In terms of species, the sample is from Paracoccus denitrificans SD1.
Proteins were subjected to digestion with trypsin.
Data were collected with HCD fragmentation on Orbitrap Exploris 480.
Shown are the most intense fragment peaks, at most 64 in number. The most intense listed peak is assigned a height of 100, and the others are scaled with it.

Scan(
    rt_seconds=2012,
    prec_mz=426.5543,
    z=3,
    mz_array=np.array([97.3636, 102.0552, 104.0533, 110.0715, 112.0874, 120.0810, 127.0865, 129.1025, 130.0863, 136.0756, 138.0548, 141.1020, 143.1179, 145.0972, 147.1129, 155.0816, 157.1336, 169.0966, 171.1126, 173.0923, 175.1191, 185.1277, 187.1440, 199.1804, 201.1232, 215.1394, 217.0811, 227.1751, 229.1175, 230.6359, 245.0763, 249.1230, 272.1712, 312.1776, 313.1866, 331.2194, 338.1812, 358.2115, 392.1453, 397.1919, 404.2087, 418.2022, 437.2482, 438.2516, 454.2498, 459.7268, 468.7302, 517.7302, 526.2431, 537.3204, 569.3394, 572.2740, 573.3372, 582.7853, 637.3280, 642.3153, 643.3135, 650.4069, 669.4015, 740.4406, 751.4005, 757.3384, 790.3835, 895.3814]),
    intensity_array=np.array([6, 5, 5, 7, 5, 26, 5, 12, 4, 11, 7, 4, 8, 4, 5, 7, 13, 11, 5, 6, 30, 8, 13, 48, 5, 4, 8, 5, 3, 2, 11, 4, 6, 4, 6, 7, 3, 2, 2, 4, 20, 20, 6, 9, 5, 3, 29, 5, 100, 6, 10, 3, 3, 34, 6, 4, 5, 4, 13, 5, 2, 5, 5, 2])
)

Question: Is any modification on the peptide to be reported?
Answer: No, none.

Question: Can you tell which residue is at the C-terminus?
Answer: R (arginine).

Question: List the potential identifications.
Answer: LIDEFAEERR, very high

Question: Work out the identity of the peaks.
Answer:
imm E: 102.0552
imm R-NH3: 112.0874
imm F: 120.0810
y1+: 175.1191
a2+: 199.1804
int. ID-CO: 201.1232
int. DE-CO: 217.0811
b2+: 227.1751
int. ID: 229.1175
y3++: 230.6359
int. DE: 245.0763
y2+: 331.2194
int. DEF: 392.1453
y6++: 404.2087
y7-H2O++: 459.7268
y7++: 468.7302
y8-NH3++: 517.7302
y8++: 526.2431
y4-NH3+: 572.2740
y9++: 582.7853
y5-NH3+: 643.3135
y6-NH3+: 790.3835

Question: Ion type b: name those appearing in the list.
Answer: b2.